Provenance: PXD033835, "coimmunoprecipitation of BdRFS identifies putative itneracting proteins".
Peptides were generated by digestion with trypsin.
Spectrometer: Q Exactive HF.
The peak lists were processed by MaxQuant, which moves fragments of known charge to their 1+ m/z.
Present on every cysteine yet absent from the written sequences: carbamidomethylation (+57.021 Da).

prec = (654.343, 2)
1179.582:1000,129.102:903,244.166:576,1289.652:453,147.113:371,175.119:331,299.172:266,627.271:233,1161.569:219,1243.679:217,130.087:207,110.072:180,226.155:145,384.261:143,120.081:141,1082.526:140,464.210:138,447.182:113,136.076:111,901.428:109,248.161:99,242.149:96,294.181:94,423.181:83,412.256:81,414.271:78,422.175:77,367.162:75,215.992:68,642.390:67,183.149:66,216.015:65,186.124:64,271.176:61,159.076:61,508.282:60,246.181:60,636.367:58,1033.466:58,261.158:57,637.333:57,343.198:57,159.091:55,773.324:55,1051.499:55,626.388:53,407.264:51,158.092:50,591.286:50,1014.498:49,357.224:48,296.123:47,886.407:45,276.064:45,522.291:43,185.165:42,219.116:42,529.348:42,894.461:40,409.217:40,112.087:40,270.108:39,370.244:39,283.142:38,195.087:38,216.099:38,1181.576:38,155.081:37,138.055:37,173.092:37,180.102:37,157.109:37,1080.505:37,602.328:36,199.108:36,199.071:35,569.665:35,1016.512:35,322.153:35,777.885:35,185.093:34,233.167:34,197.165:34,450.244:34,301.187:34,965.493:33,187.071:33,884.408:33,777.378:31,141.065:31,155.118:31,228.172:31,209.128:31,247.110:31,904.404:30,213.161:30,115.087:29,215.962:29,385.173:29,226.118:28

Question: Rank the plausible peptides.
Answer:
* KPGMTRDDLFK | 0.99

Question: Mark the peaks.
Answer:
* 147.11 = y1 +K
* 294.18 = y2 +F
* 407.26 = y3 +L
* 522.29 = y4 +D
* 894.46 = y7 +TRD
* 1082.53 = y9 +GM
* 1179.58 = y10 +P
* 226.16 = b2 +KP
* 901.43 = b8
* 1014.50 = b9 +L
* 1161.57 = b10 +F
* 129.10 = y1-H2O
* 130.09 = y1-NH3
* 209.13 = b2-NH3
* 112.09 = imm. R-NH3
* 120.08 = imm. F

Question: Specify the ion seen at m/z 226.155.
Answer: The signal at m/z 226.155 corresponds to b2, namely the first 2 residues (KP), charge 1+.